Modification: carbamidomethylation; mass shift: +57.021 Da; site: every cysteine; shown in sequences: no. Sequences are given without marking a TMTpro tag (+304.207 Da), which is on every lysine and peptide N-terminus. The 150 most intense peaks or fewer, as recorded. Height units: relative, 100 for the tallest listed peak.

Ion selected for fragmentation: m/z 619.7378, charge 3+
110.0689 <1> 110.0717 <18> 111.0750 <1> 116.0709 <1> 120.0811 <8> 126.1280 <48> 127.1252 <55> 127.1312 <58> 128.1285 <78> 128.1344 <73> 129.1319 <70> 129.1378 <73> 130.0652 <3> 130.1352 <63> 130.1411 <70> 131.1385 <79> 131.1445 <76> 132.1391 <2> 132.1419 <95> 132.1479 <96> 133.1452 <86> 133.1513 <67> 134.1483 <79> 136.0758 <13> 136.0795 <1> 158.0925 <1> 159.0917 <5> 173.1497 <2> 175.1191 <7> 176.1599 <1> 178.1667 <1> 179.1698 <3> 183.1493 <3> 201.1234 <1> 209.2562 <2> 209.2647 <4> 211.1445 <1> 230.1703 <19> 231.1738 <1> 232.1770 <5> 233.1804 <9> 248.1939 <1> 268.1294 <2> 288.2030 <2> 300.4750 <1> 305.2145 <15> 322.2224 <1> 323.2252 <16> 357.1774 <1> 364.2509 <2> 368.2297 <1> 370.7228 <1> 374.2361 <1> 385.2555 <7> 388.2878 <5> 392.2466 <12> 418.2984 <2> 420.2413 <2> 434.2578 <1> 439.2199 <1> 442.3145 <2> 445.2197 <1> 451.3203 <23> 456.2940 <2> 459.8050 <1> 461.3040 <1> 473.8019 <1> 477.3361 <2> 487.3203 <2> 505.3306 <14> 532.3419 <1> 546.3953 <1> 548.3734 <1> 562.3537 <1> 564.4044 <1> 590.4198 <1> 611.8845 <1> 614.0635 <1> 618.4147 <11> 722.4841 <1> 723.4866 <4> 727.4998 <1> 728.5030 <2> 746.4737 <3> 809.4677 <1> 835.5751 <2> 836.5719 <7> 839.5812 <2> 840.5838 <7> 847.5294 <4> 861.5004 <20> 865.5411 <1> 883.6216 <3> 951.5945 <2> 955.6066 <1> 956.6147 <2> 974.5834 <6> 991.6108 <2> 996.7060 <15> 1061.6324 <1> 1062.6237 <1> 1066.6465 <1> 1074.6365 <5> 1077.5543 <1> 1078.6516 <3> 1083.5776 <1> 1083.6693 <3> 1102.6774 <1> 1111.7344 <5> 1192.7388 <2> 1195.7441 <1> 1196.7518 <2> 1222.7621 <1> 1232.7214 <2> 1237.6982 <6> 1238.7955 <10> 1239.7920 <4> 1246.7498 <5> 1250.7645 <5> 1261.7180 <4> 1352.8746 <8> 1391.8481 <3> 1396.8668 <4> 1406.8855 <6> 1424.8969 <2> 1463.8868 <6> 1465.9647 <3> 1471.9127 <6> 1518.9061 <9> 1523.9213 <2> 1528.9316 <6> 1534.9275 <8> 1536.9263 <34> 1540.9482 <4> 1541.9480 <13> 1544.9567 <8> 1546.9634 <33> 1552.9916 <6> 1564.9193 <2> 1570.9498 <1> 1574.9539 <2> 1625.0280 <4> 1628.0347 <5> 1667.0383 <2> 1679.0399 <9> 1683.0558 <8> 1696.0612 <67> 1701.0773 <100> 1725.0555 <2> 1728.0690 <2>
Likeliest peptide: SIIQDLKK
Certainty: very high, 99%
Modifications: only the fixed ones
Elemental formula: C66[13C]21H152N14[15N]6O22
Monoisotopic mass: 1856.1917 Da
Precursor error: -0.1 ppm
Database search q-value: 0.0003
Organism: Python bivittatus
Fragment assignments:
- reporter, 132.1479
- reporter, 132.1419
- reporter, 133.1452
- reporter, 131.1385
- reporter, 134.1483
- reporter, 128.1285
- reporter, 131.1445
- reporter, 129.1378
- reporter, 128.1344
- reporter, 129.1319
- reporter, 130.1411
- reporter, 133.1513
- reporter, 130.1352
- reporter, 127.1312
- reporter, 127.1252
- reporter, 126.1280
- y1, 451.3203
- b5, 861.5004
- y3, 996.7060
- whole tag, 305.2145
- b2, 505.3306
- b1, 392.2466
- y6, 1352.8746
- b7, 1406.8855
- b6, 974.5834
- y4, 1111.7344
- b4, 746.4737
- y7, 1465.9647
- y2, 883.6216
- a2, 477.3361
- a1, 364.2509
- y2++, 442.3145
- reporter, 132.1391
- b2-H2O, 487.3203
- a3, 590.4198
- y5-NH3, 1222.7621
- y5-NH3++, 611.8845
- p-NH3+++, 614.0635

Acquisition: The analysed material came from Python bivittatus. Conditions of this sample: material: heart ventricle tissue; mixed: pooled feeding timepoints (TMT multiplex). The digest was prepared with trypsin. The instrument used was Q Exactive HF-X. These are deconvoluted peaks, so an ion of higher charge, the precursor included, can appear at its 1+ m/z.